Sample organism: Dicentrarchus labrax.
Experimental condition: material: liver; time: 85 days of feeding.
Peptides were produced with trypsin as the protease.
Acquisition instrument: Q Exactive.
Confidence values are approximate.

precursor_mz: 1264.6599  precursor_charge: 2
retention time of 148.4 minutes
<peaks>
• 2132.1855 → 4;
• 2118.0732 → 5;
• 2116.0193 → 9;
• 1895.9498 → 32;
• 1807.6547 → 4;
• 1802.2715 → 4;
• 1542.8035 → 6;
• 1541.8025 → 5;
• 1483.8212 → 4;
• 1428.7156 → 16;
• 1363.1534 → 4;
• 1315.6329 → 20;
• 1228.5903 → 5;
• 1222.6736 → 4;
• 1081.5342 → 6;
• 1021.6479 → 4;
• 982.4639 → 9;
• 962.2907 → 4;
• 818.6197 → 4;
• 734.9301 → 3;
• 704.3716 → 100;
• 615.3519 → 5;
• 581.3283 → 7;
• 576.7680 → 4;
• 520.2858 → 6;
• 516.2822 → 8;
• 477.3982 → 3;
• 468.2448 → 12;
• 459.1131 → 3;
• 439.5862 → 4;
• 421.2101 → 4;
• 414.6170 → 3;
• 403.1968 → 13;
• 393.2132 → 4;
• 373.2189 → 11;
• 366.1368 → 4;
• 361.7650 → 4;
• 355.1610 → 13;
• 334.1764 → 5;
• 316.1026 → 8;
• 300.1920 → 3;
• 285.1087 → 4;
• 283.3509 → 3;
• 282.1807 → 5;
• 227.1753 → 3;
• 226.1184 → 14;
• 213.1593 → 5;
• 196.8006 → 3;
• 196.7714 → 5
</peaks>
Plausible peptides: {"LVSIGYPQELLSFVYDPSFPTR": "firm"}
Modified residues: none
Formula: C120H178N26O34
Calculated mass: 2527.2999 Da
Error: +2.1 ppm
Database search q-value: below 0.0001
Protein match: 5'-nucleotidase, cytosolic IIb (nt5c2b, A0A8C4IGP8)
Residues: 109-130
Organism: Dicentrarchus labrax
Matched peaks:
373.2189 → y(3)
520.2858 → y(4)
704.3716 → y(6)
982.4639 → y(8)
1081.5342 → y(9)
1228.5903 → y(10)
1315.6329 → y(11)
1428.7156 → y(12)
1541.8025 → y(13)
1895.9498 → y(16)
2116.0193 → y(18)
213.1593 → b(2)
300.1920 → b(3)
282.1807 → b(3)-18
615.3519 → b(6)-18
226.1184 → internal-PQ
227.1753 → internal-LL
334.1764 → internal-IGY
355.1610 → internal-PQE
421.2101 → internal-SIGY
468.2448 → internal-PQEL
581.3283 → internal-PQELL
1542.8035 → y(13) iso1